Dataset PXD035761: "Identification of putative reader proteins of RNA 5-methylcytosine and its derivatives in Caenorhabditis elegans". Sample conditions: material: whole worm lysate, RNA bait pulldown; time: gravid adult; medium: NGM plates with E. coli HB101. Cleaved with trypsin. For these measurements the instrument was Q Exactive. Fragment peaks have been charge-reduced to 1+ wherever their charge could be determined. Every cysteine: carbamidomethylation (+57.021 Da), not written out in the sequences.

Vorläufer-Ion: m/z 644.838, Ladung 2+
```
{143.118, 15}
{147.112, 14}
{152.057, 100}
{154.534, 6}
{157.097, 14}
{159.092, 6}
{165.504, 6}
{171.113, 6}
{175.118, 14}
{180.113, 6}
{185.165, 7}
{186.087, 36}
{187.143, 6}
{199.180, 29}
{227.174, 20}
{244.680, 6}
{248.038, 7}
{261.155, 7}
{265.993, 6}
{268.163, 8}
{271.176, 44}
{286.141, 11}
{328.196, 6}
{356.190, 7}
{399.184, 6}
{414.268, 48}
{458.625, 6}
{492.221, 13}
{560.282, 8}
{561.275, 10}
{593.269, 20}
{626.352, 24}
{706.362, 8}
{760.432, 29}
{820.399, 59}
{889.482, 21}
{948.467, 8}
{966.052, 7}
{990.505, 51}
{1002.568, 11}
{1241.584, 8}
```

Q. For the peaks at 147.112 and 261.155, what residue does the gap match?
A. Difference 114.043, in line with asparagine (N) (residue mass 114.043).

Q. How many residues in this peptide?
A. Number of residues: 13.

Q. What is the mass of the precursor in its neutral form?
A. 1287.661 Da, found by subtracting 1.00728 from the m/z and multiplying the difference by 2.

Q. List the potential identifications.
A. AGGLGLNLTCANK, probability 0.99

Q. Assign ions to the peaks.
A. 147.112 y1 | 186.087 b3 | 261.155 y2 | 328.196 a5 | 356.190 b5 | 492.221 y4 | 593.269 y5 | 706.362 y6 | 820.399 y7 | 990.505 y9